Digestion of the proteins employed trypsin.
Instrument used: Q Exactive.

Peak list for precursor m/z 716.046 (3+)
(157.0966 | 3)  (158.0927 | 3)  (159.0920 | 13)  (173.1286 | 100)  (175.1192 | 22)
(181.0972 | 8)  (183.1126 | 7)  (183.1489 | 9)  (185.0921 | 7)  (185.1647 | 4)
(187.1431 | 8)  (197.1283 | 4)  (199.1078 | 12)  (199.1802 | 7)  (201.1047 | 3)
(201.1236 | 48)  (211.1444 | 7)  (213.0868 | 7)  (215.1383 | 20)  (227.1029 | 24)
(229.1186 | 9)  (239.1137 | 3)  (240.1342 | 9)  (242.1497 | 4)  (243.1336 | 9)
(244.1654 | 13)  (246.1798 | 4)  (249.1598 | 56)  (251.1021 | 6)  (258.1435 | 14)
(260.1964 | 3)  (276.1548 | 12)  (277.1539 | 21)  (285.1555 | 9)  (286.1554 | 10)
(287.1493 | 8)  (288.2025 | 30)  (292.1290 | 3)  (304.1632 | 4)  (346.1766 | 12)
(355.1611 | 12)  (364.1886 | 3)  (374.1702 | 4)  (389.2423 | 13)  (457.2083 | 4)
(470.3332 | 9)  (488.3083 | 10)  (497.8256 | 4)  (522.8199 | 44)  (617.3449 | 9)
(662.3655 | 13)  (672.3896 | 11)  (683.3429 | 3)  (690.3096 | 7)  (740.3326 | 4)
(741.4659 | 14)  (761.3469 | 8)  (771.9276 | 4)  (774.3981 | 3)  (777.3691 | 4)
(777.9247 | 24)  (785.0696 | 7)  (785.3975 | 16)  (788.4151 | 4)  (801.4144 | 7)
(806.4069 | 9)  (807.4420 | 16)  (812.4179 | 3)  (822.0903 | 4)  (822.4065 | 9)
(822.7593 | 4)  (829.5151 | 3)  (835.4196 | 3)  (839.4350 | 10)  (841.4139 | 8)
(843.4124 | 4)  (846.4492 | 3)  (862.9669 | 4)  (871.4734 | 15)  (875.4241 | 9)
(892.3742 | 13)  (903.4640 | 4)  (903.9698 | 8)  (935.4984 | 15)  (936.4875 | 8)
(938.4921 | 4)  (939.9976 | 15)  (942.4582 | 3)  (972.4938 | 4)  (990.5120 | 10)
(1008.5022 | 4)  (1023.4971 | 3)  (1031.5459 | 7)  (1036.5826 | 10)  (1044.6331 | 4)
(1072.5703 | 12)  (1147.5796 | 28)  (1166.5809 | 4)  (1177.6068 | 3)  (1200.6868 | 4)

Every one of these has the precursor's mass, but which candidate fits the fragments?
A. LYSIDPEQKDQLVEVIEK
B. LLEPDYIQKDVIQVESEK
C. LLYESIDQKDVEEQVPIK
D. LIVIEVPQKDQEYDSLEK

Candidate A: LYSIDPEQKDQLVEVIEK.

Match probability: 99%
Annotated peaks:
  249.1598 a2
  258.1435 y2-H2O
  276.1548 y2
  277.1539 b2
  346.1766 b3-H2O
  355.1611 internal-PEQ
  364.1886 b3
  389.2423 y3
  488.3083 y4
  617.3449 y5
  777.9247 y13++
  829.5151 y7
  835.4196 y14++
  935.4984 y16++
  1008.5022 y17-NH3++
  1072.5703 y9
  1200.6868 y10